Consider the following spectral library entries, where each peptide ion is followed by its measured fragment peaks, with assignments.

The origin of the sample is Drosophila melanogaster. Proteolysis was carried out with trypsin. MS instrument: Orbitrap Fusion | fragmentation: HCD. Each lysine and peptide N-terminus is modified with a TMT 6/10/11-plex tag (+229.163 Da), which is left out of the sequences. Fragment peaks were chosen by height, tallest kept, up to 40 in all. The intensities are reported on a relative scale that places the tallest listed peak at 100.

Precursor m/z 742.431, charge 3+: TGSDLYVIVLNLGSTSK
120.081 17
136.076 33 imm Y
169.133 8
185.165 9 internal-VI-28
200.139 8 internal-LN-28
213.160 10 internal-VI
228.134 15 internal-LN
230.170 47 intact tag
247.107 7
248.180 6
299.061 8
376.149 8
376.275 59 y1
433.726 18
463.307 33 y2
483.260 23
489.359 10
534.345 8
539.802 11
540.304 12
555.309 7
564.355 18 y3
573.345 7
590.298 27 b4
621.376 7
636.427 6
651.387 24 y4
661.386 6
703.382 58 b5
708.408 84 y5
757.464 6
821.492 15 y6
838.450 7 a6
866.445 100 b6
935.536 19 y7
937.519 6 a7
965.513 96 b7
1048.620 7 y8
1078.597 29 b8
1177.666 10 b9
Estimated confidence: 99%